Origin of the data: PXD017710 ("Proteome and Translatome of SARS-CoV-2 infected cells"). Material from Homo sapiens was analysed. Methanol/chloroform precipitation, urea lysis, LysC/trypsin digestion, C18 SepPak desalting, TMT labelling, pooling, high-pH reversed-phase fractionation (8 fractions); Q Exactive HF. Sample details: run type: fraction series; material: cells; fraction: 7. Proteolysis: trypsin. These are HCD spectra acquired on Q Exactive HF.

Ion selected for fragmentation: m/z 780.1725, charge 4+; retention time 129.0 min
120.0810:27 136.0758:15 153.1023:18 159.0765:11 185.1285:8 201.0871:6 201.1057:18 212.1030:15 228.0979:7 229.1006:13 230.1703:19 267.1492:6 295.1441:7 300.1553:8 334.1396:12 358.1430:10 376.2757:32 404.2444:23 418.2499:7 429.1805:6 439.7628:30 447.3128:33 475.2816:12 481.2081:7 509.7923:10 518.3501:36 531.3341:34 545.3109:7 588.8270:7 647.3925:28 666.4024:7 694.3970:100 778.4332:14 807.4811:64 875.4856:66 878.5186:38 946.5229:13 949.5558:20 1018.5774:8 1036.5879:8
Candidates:
#1 (+229.16)-TSLYLAASASAEFFADIALAPMEAAK(+229.16) [confident]
Formula: C137[13C]8H227N29[15N]2O42S | Precursor error: +3.2 ppm | Explained intensity: 84%
Ions assigned: {"376.2757": "y_1", "447.3128": "y_2", "518.3501": "y_3", "647.3925": "y_4", "778.4332": "y_5", "875.4856": "y_6", "946.5229": "y_7", "418.2499": "b_2", "531.3341": "b_3", "694.3970": "b_4", "807.4811": "b_5", "878.5186": "b_6", "949.5558": "b_7", "1036.5879": "b_8", "1018.5774": "b_8-H2O", "666.4024": "a_4", "159.0765": "AS internal", "185.1285": "LA internal", "201.0871": "AE internal", "201.1057": "PM-CO internal", "229.1006": "PM internal", "267.1492": "FF-CO internal", "295.1441": "FF internal", "300.1553": "ADI internal", "334.1396": "FAD internal", "358.1430": "PME internal", "429.1805": "APME internal", "481.2081": "FFAD internal", "120.0810": "imm(F)", "136.0758": "imm(Y)", "230.1703": "cleaved tag"}